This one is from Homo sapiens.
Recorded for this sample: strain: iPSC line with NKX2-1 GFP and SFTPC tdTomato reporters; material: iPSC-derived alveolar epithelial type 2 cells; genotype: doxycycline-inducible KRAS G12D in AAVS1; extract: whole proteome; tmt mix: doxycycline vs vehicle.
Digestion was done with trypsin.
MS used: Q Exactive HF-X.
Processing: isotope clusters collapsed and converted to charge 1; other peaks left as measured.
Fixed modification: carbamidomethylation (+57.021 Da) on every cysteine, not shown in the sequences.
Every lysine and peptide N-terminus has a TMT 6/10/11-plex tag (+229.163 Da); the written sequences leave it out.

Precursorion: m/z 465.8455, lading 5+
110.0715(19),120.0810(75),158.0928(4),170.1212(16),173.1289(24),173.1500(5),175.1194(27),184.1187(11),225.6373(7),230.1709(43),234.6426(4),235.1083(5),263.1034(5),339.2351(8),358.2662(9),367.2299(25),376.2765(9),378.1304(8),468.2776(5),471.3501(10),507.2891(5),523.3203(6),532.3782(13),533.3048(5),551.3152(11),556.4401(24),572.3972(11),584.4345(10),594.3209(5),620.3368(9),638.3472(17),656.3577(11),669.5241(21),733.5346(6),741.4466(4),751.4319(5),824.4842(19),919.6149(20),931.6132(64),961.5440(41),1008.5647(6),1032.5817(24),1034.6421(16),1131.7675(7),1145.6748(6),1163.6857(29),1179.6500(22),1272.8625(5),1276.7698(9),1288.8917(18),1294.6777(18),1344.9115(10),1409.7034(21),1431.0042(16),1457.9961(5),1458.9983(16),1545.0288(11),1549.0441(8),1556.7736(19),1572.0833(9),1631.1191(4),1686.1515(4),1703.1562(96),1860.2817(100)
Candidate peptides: {"HTTSIFDDFAHYEKR": 0.99}
Mods: only the fixed ones
Theoretical neutral mass: 2324.1955 Da
Precursor mass error: -1.9 ppm
Order not shown by the fragments: T3-S4, Y12-E13
Fragment ions: 175.1194 y1 +R, 532.3782 y2 +K, 824.4842 y4 +YE, 961.5440 y5 +H, 1032.5817 y6 +A, 1179.6500 y7 +F, 1294.6777 y8 +D, 1409.7034 y9 +D, 1556.7736 y10 +F, 367.2299 b1 +H, 184.1187 b1++, 468.2776 b2 +T, 234.6426 b2++, 656.3577 b4 +TS, 158.0928 y1-NH3, 225.6373 b2-H2O++, 551.3152 b3-H2O, 638.3472 b4-H2O, 751.4319 b5-H2O, 339.2351 a1, 378.1304 internal FDD, 110.0715 immonium H, 120.0810 immonium F, 230.1709 cleaved tag